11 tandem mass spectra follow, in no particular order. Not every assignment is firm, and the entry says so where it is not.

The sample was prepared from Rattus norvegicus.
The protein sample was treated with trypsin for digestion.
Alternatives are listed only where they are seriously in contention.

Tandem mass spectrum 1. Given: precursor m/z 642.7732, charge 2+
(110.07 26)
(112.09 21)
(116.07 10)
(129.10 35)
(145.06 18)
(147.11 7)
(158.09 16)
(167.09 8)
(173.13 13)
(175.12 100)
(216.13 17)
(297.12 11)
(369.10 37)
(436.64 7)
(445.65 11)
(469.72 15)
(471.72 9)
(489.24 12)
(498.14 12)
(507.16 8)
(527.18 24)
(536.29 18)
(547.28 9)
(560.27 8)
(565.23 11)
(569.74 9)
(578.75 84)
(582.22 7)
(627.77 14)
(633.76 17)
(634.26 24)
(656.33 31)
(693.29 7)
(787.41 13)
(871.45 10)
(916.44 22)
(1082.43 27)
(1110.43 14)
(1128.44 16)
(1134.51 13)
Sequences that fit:
1) SGSDEVQAGQER and a sodium ion in place of a proton (+21.982 Da), position not fixed by the fragments: strong, 90%
Annotated peaks: 175.12 y1, 369.10 b4, 1082.43 a11, 634.26 precursor-NH3(2+), 916.44 y8, 112.09 imm(R-NH3), 145.06 b2, 633.76 precursor-H2O(2+), 158.09 y1-NH3, 1110.43 b11, 787.41 y7, 498.14 b5, 489.24 y4, 560.27 y5

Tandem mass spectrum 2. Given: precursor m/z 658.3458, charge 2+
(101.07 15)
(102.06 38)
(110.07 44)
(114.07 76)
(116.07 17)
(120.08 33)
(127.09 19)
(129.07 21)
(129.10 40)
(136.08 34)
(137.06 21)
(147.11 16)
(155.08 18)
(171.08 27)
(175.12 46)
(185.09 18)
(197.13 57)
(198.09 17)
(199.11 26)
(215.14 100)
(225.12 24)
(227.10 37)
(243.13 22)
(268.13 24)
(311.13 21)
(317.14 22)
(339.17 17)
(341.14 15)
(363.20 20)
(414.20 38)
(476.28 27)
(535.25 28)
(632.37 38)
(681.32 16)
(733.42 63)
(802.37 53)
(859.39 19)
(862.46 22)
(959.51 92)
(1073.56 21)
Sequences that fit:
1) EINPETGVISTR: very strong, 99%
Annotated peaks: 215.14 a2, 959.51 y9, 733.42 y7, 175.12 y1, 102.06 a1, 632.37 y6, 227.10 internal PE, 476.28 y4, 199.11 internal PE-CO, 225.12 b2-H2O, 862.46 y8, 243.13 b2, 1073.56 y10, 363.20 y3, 339.17 b3-H2O

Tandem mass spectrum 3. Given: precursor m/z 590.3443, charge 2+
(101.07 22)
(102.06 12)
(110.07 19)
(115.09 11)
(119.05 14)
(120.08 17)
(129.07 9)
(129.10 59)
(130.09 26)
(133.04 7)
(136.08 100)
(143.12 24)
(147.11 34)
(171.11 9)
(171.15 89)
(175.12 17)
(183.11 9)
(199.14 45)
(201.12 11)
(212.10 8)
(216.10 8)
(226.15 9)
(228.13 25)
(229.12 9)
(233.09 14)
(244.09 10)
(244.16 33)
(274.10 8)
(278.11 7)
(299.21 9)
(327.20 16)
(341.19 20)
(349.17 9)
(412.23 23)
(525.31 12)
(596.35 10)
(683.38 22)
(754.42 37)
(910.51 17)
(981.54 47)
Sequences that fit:
1) VVAGVASALAH[+57.0215]K: strong, 90%
Annotated peaks: 171.15 a2, 129.10 y1-H2O, 981.54 y10, 199.14 b2, 754.42 y7, 147.11 y1, 130.09 y1-NH3, 228.13 internal VAG, 143.12 internal VA-CO, 412.23 y3, 101.07 internal AG-CO, 683.38 y6, 341.19 y2, 110.07 imm(H), 910.51 y9, 327.20 b4, 525.31 y4, 596.35 y5, 129.07 internal AG, 299.21 a4, 171.11 internal VA

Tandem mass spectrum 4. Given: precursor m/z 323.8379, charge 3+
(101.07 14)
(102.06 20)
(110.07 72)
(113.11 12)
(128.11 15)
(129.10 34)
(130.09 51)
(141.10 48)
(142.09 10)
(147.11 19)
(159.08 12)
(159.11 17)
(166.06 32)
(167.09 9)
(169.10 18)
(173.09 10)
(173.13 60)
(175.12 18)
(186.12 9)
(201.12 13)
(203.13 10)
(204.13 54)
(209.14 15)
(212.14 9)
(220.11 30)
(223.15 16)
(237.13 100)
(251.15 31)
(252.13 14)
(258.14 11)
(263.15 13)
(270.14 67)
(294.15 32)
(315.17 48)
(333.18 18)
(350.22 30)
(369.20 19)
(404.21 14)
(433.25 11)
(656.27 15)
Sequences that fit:
1) VHLTDAE[+57.0215]K: moderate, 75%
Annotated peaks: 237.13 b2, 110.07 imm(H), 130.09 y1-NH3, 315.17 y2-H2O, 129.10 y1-H2O, 350.22 b3, 147.11 y1, 333.18 y2, 209.14 a2, 404.21 y3, 433.25 b4-H2O, 167.09 y2(2+)

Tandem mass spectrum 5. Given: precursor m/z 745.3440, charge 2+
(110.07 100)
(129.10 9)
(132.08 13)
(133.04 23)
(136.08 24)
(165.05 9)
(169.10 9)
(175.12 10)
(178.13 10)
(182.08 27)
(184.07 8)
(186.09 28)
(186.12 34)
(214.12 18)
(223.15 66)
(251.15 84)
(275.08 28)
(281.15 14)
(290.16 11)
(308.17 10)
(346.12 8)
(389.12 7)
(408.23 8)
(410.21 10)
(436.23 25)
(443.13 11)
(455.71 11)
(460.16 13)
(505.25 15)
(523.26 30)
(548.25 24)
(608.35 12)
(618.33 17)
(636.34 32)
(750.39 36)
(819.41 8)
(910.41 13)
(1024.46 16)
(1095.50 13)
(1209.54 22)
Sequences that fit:
1) HLGQSLNC[+57.0215]NANVY: very strong, 99%
Annotated peaks: 110.07 imm(H), 251.15 b2, 223.15 a2, 750.39 b7, 186.12 internal NV-CO, 636.34 b6, 523.26 b5, 275.08 internal NC[+57.0215], 186.09 internal GQ, 182.08 y1, 436.23 b4, 136.08 imm(Y), 548.25 b10(2+), 133.04 imm(C(cam)), 1209.54 b11, 214.12 internal NV, 618.33 b6-H2O, 1024.46 b9, 505.25 b5-H2O, 281.15 y2, 460.16 internal NC[+57.0215]NA, 910.41 b8, 1095.50 b10, 608.35 a6, 455.71 b8(2+), 290.16 b3-H2O, 308.17 b3, 346.12 internal C[+57.0215]NA, 408.23 a4, 389.12 internal NC[+57.0215]N

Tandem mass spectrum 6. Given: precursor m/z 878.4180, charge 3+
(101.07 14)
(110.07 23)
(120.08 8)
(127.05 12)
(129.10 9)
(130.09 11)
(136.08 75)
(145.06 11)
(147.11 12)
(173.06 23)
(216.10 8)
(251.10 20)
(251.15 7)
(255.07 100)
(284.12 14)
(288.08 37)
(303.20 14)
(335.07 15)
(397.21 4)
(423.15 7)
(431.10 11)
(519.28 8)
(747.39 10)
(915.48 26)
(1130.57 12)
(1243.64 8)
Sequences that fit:
1) GDDYSNDLM[+15.9949]LLHLSQPADITDGVK: strong, 85%
Annotated peaks: 136.08 imm(Y), 288.08 b3, 915.48 y9, 110.07 imm(H), 173.06 b2, 251.10 internal YS, 101.07 imm(Q), 284.12 internal PAD, 303.20 y3, 147.11 y1, 1130.57 y11, 130.09 y1-NH3, 145.06 a2, 747.39 y7, 129.10 y1-H2O, 519.28 y5, 216.10 internal SQ, 251.15 internal LH, 397.21 internal PADI

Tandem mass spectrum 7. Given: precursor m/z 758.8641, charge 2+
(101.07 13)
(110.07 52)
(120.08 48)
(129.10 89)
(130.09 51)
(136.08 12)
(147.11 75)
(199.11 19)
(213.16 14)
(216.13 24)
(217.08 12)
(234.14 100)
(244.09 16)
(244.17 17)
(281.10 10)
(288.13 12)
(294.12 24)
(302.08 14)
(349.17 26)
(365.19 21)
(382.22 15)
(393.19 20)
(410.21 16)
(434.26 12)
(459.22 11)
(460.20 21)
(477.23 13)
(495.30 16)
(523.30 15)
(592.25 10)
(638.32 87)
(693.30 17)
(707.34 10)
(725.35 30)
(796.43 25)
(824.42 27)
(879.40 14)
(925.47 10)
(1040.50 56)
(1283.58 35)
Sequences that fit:
1) RD[-18.0106]GVLDSVTDQDSK: strong, 85%
Annotated peaks: 234.14 y2, 129.10 y1-H2O, 638.32 b6, 147.11 y1, 1040.50 b10, 130.09 y1-NH3, 1283.58 b12, 725.35 b7, 824.42 b8, 349.17 y3, 796.43 a8, 216.13 y2-H2O, 294.12 b3-NH3, 460.20 y4-NH3, 393.19 b4-NH3, 693.30 y6, 495.30 a5, 244.09 internal DQ, 410.21 b4, 523.30 b5, 382.22 a4, 213.16 internal VL, 879.40 y8, 101.07 imm(Q), 477.23 y4, 217.08 internal TD, 459.22 y4-H2O, 925.47 b9, 707.34 b7-H2O, 592.25 y5

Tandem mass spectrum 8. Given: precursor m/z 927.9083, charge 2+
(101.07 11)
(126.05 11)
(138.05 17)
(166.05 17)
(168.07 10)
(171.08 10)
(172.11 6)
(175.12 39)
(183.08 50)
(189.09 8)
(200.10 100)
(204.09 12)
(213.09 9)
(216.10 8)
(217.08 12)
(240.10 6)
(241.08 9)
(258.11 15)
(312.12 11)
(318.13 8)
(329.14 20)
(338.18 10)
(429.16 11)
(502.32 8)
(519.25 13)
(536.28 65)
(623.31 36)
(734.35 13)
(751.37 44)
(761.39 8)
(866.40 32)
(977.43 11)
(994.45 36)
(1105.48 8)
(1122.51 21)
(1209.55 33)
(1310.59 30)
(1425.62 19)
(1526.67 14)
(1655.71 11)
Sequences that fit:
1) AQETDTSQQDQSPTYR: very strong, 99%
Annotated peaks: 200.10 b2, 536.28 y4, 183.08 b2-NH3, 751.37 y6, 175.12 y1, 623.31 y5, 994.45 y8, 1209.55 y10, 866.40 y7, 1310.59 y11, 1122.51 y9, 329.14 b3, 1425.62 y12, 258.11 internal QE, 1526.67 y13, 519.25 y4-NH3, 734.35 y6-NH3, 217.08 internal TD, 101.07 imm(Q), 1655.71 y14, 312.12 b3-NH3, 977.43 y8-NH3, 338.18 y2, 171.08 internal TS-H2O, 1105.48 y9-NH3, 216.10 internal SQ, 318.13 internal TDT, 189.09 internal TS, 240.10 internal QE-H2O, 172.11 a2

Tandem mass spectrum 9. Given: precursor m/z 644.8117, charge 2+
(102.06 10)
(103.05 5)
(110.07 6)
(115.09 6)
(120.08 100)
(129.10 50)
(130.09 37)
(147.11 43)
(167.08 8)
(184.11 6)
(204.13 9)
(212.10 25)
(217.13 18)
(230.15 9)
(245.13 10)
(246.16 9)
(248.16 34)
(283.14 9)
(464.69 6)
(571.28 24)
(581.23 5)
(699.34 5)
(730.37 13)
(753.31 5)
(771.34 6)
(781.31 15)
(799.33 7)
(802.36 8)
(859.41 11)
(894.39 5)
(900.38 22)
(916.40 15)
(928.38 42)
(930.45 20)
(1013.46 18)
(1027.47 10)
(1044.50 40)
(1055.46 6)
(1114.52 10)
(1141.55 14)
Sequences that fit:
1) FPNAEFAEITK with a sodium ion in place of a proton (+21.982 Da) (unlocalised): strong, 90%
Annotated peaks: 120.08 imm(F), 129.10 y1-H2O, 147.11 y1, 928.38 b8, 1044.50 y9, 130.09 y1-NH3, 248.16 y2, 212.10 internal PN, 571.28 y10(2+), 900.38 a8, 930.45 y8, 217.13 a2, 1141.55 y10, 859.41 y7, 1027.47 y9-NH3, 102.06 imm(E), 245.13 b2, 283.14 internal PNA, 230.15 y2-H2O, 184.11 internal PN-CO, 581.23 b5

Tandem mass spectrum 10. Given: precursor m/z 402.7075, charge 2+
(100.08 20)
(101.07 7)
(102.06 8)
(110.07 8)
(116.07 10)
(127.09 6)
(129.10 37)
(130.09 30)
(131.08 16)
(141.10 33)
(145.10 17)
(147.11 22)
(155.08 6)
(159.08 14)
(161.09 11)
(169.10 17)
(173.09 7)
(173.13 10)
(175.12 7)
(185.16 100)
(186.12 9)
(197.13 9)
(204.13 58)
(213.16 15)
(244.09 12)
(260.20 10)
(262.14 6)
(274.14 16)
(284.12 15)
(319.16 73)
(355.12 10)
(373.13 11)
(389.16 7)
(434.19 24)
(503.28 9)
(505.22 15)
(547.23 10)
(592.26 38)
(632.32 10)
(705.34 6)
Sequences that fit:
1) VLSADD[+57.0215]K: weak, 55%
2) VLSAD[+57.0215]DK: very weak, 20%
Annotated peaks (top candidate): 185.16 a2, 319.16 y2, 592.26 y5, 129.10 y1-H2O, 130.09 y1-NH3, 434.19 y3, 147.11 y1, 131.08 internal SA-CO, 213.16 b2, 505.22 y4, 159.08 internal SA, 705.34 y6

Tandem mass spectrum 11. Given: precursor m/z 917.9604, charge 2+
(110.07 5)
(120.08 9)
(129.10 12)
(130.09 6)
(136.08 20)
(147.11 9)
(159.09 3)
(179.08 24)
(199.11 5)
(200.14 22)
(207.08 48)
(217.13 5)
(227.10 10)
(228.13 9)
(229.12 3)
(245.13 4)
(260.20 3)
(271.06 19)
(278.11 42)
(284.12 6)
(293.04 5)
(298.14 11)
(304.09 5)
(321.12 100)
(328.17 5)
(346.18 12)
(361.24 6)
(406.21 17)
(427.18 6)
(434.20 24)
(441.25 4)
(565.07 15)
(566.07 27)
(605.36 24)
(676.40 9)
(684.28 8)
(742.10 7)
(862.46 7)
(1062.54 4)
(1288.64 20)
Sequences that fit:
1) [+43.0058]-YNILPEAEGEAPFTLK: strong, 85%
Annotated peaks: 321.12 b2, 207.08 b1, 434.20 b3, 179.08 a1, 605.36 y5, 200.14 internal NI-CO, 1288.64 y12, 136.08 imm(Y), 406.21 a3, 346.18 internal PFT, 129.10 y1-H2O, 298.14 internal PEA, 227.10 internal PE, 120.08 imm(F), 676.40 y6, 228.13 internal NI, 147.11 y1, 862.46 y8, 361.24 y3, 130.09 y1-NH3, 427.18 internal PEAE, 199.11 internal PE-CO, 328.17 internal PFT-H2O, 217.13 internal PF-CO, 304.09 b2-NH3, 245.13 internal PF, 1062.54 y10, 260.20 y2